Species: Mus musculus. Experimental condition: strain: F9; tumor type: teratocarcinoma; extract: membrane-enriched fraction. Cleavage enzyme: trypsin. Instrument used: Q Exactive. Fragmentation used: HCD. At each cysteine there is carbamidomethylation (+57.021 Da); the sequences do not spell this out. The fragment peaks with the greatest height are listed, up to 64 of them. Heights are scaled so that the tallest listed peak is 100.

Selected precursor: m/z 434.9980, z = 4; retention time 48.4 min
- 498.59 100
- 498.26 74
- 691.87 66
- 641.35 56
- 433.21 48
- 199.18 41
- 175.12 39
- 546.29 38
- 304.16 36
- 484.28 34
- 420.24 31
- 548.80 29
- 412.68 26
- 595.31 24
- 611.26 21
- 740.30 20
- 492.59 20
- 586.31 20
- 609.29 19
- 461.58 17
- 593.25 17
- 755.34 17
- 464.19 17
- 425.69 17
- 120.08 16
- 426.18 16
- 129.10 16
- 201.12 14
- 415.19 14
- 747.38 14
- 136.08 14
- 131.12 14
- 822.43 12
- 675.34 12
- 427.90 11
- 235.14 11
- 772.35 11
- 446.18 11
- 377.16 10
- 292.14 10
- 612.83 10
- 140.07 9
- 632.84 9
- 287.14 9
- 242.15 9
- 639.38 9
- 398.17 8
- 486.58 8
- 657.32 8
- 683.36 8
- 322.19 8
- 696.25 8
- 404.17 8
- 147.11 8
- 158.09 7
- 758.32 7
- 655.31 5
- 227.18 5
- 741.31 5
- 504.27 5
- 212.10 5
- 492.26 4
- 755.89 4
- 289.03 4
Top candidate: LLQTGQEKPRPGAWR
Reliability: high
Lower-ranked matches: none
Precursor error: +8.5 ppm
Cleavages seen: 9 of 14
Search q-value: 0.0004
From protein: Large ribosomal subunit protein uL29m (Mrpl47, Q8K2Y7)
Taxon: Mus musculus
Neutral mass: 1735.963 Da
Assigned peaks: 691.87 (y12 2+); 641.35 (y11 2+); 199.18 (a2); 175.12 (y1); 484.28 (y8 2+); 420.24 (y7 2+); 548.80 (y9 2+); 586.31 (y5); 461.58 (y12 3+); 415.19 (internal-QTGQ); 747.38 (y13-NH3 2+); 822.43 (y7-NH3); 427.90 (y11 3+); 612.83 (y10 2+); 632.84 (y11-NH3 2+); 287.14 (internal-QTG); 683.36 (y12-NH3 2+); 158.09 (y1-NH3); 227.18 (b2); 504.27 (y13 3+); 755.89 (y13 2+)